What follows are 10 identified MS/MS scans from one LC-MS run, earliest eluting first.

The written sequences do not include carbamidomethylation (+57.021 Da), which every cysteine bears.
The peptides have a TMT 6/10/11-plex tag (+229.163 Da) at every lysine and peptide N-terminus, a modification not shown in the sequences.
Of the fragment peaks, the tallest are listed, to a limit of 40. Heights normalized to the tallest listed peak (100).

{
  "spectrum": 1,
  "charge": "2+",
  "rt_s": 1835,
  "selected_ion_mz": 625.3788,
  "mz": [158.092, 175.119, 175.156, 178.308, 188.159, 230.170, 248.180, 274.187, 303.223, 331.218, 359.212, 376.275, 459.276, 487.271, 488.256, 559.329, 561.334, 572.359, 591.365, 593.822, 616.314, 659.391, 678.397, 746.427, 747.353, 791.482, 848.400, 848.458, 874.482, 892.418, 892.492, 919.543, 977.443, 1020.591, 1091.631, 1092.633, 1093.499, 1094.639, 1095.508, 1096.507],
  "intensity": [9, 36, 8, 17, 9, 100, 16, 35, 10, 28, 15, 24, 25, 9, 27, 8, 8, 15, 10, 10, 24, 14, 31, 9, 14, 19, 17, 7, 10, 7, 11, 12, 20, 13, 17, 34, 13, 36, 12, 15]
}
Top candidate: TQLSSQK, almost certain
Chemical formula: C48[13C]8H98N12[15N]2O17; Explained intensity: 41%; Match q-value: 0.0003; Observed mass: 1248.743 Da; Residues whose order the peaks leave open: none
Assigned peaks: whole tag = 230.170, a1 = 303.223, b1 = 331.218, y1 = 376.275, b2 = 459.276, b3 = 572.359, y3 = 591.365, b4 = 659.391, y4 = 678.397, b5 = 746.427, y5 = 791.482, b6 = 874.482, y6 = 919.543
Likely also present: EQEMTEVR [z=2] - y1 = 175.119, y2 = 274.187, b2 = 487.271, b3 = 616.314, b4 = 747.353, b5 = 848.400, y7 = 892.418, b6 = 977.443

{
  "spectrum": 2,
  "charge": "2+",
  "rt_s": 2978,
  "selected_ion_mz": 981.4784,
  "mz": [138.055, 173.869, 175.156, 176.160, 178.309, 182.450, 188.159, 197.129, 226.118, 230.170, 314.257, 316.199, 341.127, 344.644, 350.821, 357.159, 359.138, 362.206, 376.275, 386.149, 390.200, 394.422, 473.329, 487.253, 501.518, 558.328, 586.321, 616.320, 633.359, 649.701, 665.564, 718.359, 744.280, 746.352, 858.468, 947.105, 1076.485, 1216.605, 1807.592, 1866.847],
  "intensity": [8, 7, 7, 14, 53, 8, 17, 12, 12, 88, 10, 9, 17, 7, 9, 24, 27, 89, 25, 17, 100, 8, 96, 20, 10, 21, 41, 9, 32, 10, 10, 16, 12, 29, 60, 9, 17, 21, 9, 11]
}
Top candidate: CPVCPTCPQCPK, almost certain
Chemical formula: C76[13C]8H138N20[15N]2O23S4; Explained intensity: 76%; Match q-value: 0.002; Observed mass: 1960.942 Da; Residues whose order the peaks leave open: P5-C7, P8-Q9
Assigned peaks: internal PV = 197.129, internal PQ = 226.118, whole tag = 230.170, internal CPT-H2O = 341.127, internal PVC = 357.159, internal CPT = 359.138, a1 = 362.206, y1 = 376.275, internal CPQ = 386.149, b1 = 390.200, y2 = 473.329, b2 = 487.253, a3 = 558.328, b3 = 586.321, y3 = 633.359, a4 = 718.359, internal PTCPQC = 744.280, b4 = 746.352, y5 = 858.468, y8 = 1216.605

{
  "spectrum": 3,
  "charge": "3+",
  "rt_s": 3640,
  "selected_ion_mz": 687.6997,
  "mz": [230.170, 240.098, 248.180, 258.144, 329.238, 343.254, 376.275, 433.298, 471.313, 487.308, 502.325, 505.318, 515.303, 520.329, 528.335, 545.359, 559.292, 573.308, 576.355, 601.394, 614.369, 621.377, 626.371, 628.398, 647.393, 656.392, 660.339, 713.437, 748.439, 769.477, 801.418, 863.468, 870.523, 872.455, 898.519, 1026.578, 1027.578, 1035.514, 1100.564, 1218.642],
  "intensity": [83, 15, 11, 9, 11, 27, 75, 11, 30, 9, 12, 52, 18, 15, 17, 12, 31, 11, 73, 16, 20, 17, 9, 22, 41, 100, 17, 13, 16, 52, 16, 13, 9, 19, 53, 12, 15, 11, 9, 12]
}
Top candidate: LQGQLEQGDDTAAEK, almost certain
Chemical formula: C81[13C]8H147N21[15N]2O32; Explained intensity: 70%; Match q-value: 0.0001; Observed mass: 2060.077 Da; Residues whose order the peaks leave open: G8-D9
Assigned peaks: whole tag = 230.170, b1 = 343.254, y1 = 376.275, b2 = 471.313, y2-H2O = 487.308, y2 = 505.318, b3 = 528.335, y3 = 576.355, a4 = 628.398, y4 = 647.393, b4 = 656.392, y5 = 748.439, b5 = 769.477, y6 = 863.468, a6 = 870.523, b6 = 898.519, b7 = 1026.578, b7 13C = 1027.578, y8 = 1035.514

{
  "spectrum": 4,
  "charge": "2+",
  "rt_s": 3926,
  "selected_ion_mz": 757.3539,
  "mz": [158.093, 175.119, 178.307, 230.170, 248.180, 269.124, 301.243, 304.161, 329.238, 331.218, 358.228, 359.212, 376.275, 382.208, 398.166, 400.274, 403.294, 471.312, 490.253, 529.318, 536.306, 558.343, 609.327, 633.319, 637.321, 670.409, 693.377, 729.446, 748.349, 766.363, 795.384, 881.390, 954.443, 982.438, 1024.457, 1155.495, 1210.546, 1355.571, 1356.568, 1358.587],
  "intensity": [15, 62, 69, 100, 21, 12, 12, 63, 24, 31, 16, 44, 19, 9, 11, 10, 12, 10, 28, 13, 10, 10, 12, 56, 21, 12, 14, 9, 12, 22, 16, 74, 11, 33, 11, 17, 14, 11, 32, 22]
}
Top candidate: EMFEDTVEER, almost certain
Chemical formula: C61[13C]4H101N14[15N]O24S; Explained intensity: 63%; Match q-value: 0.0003; Observed mass: 1512.693 Da; Residues whose order the peaks leave open: V7-E8
Assigned peaks: y1-NH3 = 158.093, y1 = 175.119, whole tag = 230.170, y2 = 304.161, a1 = 331.218, b1 = 359.212, b2 = 490.253, a3 = 609.327, y5 = 633.319, b3 = 637.321, y6 = 748.349, b4 = 766.363, b5 = 881.390, a6 = 954.443, b6 = 982.438, y8 = 1024.457, y9 = 1155.495, b8 = 1210.546

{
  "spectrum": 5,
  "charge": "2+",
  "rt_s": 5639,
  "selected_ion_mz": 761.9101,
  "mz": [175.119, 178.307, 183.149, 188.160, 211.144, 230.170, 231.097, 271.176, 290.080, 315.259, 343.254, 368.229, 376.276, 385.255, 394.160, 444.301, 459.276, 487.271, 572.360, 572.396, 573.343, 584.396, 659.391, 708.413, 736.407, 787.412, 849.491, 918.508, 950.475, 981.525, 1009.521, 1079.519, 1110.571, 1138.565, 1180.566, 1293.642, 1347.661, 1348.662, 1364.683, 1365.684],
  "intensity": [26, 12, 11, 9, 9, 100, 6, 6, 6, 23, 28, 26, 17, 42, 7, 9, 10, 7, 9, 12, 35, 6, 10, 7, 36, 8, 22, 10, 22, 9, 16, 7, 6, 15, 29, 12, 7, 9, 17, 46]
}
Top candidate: ITEYLCEPLR, almost certain
Chemical formula: C65[13C]4H112N15[15N]O20S; Explained intensity: 73%; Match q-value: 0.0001; Observed mass: 1521.806 Da; Residues whose order the peaks leave open: P8-L9
Assigned peaks: y1 = 175.119, internal PL-CO = 183.149, internal PL = 211.144, whole tag = 230.170, internal TE = 231.097, y2-NH3 = 271.176, internal CE = 290.080, a1 = 315.259, b1 = 343.254, y3-NH3 = 368.229, y3 = 385.255, internal TEY = 394.160, b2 = 444.301, b3 = 573.343, a4 = 708.413, b4 = 736.407, y6 = 787.412, b5 = 849.491, y7 = 950.475, a6 = 981.525, b6 = 1009.521, y8 = 1079.519, a7 = 1110.571, b7 = 1138.565, y9 = 1180.566

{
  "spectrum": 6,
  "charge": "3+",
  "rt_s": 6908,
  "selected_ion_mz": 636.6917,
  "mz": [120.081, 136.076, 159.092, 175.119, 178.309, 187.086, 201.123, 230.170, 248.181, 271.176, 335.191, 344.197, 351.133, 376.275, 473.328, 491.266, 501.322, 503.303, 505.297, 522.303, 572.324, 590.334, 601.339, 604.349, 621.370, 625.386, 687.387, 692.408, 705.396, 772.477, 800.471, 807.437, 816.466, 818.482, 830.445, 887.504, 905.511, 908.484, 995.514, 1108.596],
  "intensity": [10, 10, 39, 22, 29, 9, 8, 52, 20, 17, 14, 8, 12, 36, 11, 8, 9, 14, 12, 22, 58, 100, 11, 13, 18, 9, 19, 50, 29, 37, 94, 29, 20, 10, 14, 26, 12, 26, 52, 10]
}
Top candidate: SVSSPLLSTDAVSFLR, almost certain
Chemical formula: C82[13C]4H143N20[15N]O27; Explained intensity: 65%; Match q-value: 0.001; Observed mass: 1907.053 Da; Residues whose order the peaks leave open: S1-S3, S13-L15
Assigned peaks: imm. F = 120.081, y1 = 175.119, internal LS = 201.123, whole tag = 230.170, y2-NH3 = 271.176, b3 = 503.303, y4 = 522.303, b4-H2O = 572.324, b4 = 590.334, y5-NH3 = 604.349, y5 = 621.370, b5 = 687.387, y6 = 692.408, a6 = 772.477, b6 = 800.471, y7 = 807.437, y8 = 908.484, y9 = 995.514, y10 = 1108.596

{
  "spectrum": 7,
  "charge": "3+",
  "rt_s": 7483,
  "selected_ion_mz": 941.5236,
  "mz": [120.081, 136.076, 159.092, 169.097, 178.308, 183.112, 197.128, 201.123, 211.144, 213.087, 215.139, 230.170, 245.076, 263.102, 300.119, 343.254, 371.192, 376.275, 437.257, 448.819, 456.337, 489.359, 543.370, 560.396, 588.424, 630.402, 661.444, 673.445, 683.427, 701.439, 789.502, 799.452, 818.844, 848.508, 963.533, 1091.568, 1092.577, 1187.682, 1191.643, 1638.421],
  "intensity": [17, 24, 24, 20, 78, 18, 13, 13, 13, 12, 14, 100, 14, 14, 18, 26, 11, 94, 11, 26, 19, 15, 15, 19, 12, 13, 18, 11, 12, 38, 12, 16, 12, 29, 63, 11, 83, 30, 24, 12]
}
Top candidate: LLSSAFDEVYPALPSDVQTAIK, almost certain
Chemical formula: C124[13C]8H210N26[15N]2O39; Explained intensity: 75%; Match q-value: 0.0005; Observed mass: 2821.549 Da; Residues whose order the peaks leave open: Y10-L13, P14-V17
Assigned peaks: imm. F = 120.081, imm. Y = 136.076, internal PA = 169.097, internal LS-H2O = 183.112, internal LS = 201.123, internal LP = 211.144, whole tag = 230.170, internal DE = 245.076, internal FD = 263.102, internal PSD = 300.119, b1 = 343.254, y1 = 376.275, b2 = 456.337, y2 = 489.359, b3 = 543.370, y3 = 560.396, b4 = 630.402, y4 = 661.444, a5 = 673.445, b5-H2O = 683.427, b5 = 701.439, y5 = 789.502, b6 = 848.508, b7 = 963.533, b8 = 1092.577, y9 = 1187.682, b9 = 1191.643

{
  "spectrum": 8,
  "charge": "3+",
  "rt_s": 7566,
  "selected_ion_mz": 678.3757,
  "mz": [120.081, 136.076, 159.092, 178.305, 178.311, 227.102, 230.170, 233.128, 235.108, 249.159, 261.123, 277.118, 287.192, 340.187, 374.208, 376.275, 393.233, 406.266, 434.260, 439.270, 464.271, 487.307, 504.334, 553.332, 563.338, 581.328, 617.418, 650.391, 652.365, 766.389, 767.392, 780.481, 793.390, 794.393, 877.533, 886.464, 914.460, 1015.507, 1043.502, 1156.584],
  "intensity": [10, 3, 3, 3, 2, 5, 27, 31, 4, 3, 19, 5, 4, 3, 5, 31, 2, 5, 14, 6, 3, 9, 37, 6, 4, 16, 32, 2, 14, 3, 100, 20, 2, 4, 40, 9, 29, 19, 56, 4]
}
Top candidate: GFFADFEIPYLQK, almost certain
Chemical formula: C94[13C]8H147N17[15N]2O24; Explained intensity: 93%; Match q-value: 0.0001; Observed mass: 2032.105 Da; Residues whose order the peaks leave open: none
Assigned peaks: imm. F = 120.081, imm. Y = 136.076, whole tag = 230.170, internal PY-CO = 233.128, internal PY = 261.123, internal FE = 277.118, b1 = 287.192, internal EIP = 340.187, internal IPY = 374.208, y1 = 376.275, a2 = 406.266, b2 = 434.260, y5++ = 439.270, y2-NH3 = 487.307, y2 = 504.334, a3 = 553.332, b3 = 581.328, y3 = 617.418, b4 = 652.365, b5 = 767.392, y4 = 780.481, y5 = 877.533, a6 = 886.464, b6 = 914.460, a7 = 1015.507, b7 = 1043.502, b8 = 1156.584

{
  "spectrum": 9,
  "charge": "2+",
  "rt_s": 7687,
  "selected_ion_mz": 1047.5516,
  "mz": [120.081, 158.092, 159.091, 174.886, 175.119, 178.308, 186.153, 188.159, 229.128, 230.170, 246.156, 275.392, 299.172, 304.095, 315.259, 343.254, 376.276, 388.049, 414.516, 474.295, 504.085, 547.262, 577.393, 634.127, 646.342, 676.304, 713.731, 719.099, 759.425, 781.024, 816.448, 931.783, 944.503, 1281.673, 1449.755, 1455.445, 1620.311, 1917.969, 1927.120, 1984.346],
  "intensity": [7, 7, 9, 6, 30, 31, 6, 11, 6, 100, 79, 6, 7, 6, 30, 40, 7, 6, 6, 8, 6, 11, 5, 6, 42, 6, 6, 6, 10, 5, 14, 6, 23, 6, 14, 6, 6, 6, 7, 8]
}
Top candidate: LMGDLGQLTFLEWDAR, almost certain
Chemical formula: C92[13C]4H149N22[15N]O27S; Explained intensity: 72%; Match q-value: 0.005; Observed mass: 2093.089 Da; Residues whose order the peaks leave open: G3-D4, L8-L11, W13-D14
Assigned peaks: imm. F = 120.081, y1-NH3 = 158.092, imm. W = 159.091, y1 = 175.119, y2-NH3 = 229.128, whole tag = 230.170, y2 = 246.156, internal LGQ = 299.172, internal MGD = 304.095, a1 = 315.259, b1 = 343.254, b2 = 474.295, y4 = 547.262, b4 = 646.342, y5 = 676.304, b5 = 759.425, b6 = 816.448, b7 = 944.503

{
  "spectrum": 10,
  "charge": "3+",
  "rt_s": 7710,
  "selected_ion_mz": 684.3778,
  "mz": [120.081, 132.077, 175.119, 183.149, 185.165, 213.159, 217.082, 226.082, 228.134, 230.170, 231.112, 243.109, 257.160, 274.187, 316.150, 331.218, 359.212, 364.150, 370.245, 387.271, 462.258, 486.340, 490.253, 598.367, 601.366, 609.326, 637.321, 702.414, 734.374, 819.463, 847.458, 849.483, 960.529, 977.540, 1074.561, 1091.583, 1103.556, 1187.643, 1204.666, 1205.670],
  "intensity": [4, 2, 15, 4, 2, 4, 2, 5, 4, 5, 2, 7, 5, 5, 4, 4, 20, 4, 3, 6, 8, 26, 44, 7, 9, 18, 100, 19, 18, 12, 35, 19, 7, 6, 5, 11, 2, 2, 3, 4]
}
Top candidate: EMFPIINQFTDVLVR, almost certain
Chemical formula: C92[13C]4H152N21[15N]O25S; Explained intensity: 94%; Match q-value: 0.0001; Observed mass: 2050.112 Da; Residues whose order the peaks leave open: none
Assigned peaks: imm. F = 120.081, y1 = 175.119, internal VL-CO = 185.165, internal VL = 213.159, internal TD = 217.082, internal IN = 228.134, whole tag = 230.170, internal NQ = 243.109, y2-NH3 = 257.160, y2 = 274.187, internal TDV = 316.150, a1 = 331.218, b1 = 359.212, internal FTD = 364.150, y3-NH3 = 370.245, y3 = 387.271, a2 = 462.258, y4 = 486.340, b2 = 490.253, y5 = 601.366, a3 = 609.326, b3 = 637.321, y6 = 702.414, b4 = 734.374, a5 = 819.463, b5 = 847.458, y7 = 849.483, y8 = 977.540, y9-NH3 = 1074.561, y9 = 1091.583, y10-NH3 = 1187.643, y10 = 1204.666, y10 13C = 1205.670

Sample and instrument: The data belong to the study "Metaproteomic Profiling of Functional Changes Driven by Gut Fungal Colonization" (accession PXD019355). organism=Mus musculus. Sample details: material: jejunal tissue. Protein cleavage by trypsin. The spectra come from Orbitrap Fusion Lumos, and fragmentation was by HCD.